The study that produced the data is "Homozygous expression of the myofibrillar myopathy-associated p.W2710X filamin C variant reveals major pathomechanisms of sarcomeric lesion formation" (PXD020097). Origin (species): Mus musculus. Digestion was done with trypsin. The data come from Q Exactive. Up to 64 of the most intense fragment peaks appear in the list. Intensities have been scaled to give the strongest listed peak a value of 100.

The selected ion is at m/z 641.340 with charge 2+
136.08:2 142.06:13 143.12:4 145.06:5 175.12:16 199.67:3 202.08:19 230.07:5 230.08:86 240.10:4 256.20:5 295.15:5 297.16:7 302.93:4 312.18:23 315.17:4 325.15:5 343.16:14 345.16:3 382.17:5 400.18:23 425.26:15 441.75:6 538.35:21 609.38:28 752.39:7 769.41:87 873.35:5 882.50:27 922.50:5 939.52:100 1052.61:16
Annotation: 939.52 is y8, 769.41 is y6, 230.08 is b2, 609.38 is y5, 882.50 is y7, 400.18 is b4, 312.18 is y2, 538.35 is y4, 202.08 is a2, 175.12 is y1, 1052.61 is y9, 425.26 is y3, 343.16 is b3, 752.39 is y6-NH3, 441.75 is y7²⁺, 145.06 is a1, 295.15 is y2-NH3, 325.15 is b3-H2O, 382.17 is b4-H2O, 922.50 is y8-NH3, 315.17 is a3, 345.16 is int(LC(cam)A)
Proposed peptide: (cam)-DGLGLC(cam)ALIHR - leaning